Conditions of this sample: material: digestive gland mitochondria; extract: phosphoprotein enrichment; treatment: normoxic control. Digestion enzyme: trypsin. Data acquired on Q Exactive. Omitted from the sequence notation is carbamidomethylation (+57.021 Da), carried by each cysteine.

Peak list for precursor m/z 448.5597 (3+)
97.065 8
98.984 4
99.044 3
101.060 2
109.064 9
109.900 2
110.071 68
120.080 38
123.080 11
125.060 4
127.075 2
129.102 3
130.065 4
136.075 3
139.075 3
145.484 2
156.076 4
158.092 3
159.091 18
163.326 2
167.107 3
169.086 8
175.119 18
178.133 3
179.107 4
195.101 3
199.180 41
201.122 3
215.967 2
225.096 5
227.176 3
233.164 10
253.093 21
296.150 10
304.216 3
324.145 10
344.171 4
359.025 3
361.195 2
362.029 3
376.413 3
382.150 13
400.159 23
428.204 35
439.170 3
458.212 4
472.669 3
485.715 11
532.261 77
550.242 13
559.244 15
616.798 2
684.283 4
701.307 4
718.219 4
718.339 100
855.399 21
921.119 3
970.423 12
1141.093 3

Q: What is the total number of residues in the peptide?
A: Residues: 10.

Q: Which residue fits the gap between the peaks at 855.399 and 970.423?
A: The match is aspartate (D): gap 115.024, residue mass 115.027.

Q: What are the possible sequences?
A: LLFDHWGNWR
Confidence: 99%

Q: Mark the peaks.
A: 718.339 is y5; 532.261 is y4; 110.071 is immonium H; 199.180 is a2; 120.080 is immonium F; 428.204 is y6^2+; 400.159 is int(FDH); 253.093 is int(DH); 855.399 is y6; 159.091 is immonium W; 175.119 is y1; 559.244 is y8^2+; 550.242 is y8-18^2+; 970.423 is y7; 485.715 is y7^2+; 324.145 is y7^3+; 225.096 is int(DH-28); 344.171 is y2-17; 701.307 is y5-17; 458.212 is y3-17; 439.170 is int(DHW); 227.176 is b2; 158.092 is y1-17; 361.195 is y2